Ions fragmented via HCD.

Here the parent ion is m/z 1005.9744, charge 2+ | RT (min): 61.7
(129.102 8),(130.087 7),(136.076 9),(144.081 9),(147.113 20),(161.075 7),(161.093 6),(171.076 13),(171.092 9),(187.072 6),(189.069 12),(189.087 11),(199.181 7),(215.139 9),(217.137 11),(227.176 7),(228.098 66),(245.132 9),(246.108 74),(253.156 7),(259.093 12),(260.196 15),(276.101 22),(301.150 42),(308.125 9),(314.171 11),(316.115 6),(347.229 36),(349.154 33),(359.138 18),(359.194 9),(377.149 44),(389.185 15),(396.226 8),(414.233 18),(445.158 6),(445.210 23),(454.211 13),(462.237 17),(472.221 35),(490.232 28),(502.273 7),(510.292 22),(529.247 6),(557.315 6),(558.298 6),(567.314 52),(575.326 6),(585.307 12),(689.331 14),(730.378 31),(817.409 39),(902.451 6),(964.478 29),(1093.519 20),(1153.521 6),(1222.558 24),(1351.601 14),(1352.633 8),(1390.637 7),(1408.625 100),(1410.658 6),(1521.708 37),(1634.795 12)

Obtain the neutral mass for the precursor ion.
2009.934 Da [(m/z − 1.00728) × 2].

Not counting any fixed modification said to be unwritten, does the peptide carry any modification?
Negative.

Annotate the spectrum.
y1 +K 147.113, y2 +L 260.196, y3 +S 347.229, y4 +Y 510.292, y5 +G 567.314, y6 +Y 730.378, y7 +S 817.409, y8 +F 964.478, y9 +E 1093.519, y10 +E 1222.558, y11 +E 1351.601, y12 +G 1408.625, y13 +L 1521.708, y14 +L 1634.795, b2 +TS 189.087, b3 +G 246.108, b4 +M 377.149, b5 +L 490.232, y1-H2O 129.102, y1-NH3 130.087, b2-H2O 171.076, b3-H2O 228.098, b4-H2O 359.138, b5-H2O 472.221, b6-H2O 585.307, a2 161.093, a4 349.154, a5 462.237, internal GM-CO 161.075, internal GE 187.072, internal GM 189.069, internal LL-CO 199.181, internal ML-CO 217.137, internal LL 227.176, internal ML 245.132, internal EE 259.093, internal SGM 276.101, internal SYG 308.125, internal GEE 316.115, internal SGML 389.185, internal GEEE 445.158, Y immonium 136.076

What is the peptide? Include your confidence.
TSGMLLGEEEFSYGYSLK, 0.99

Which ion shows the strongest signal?
The signal at m/z 1408.625 is annotated y12: the last 12 residues (GEEEFSYGYSLK), charge 1+.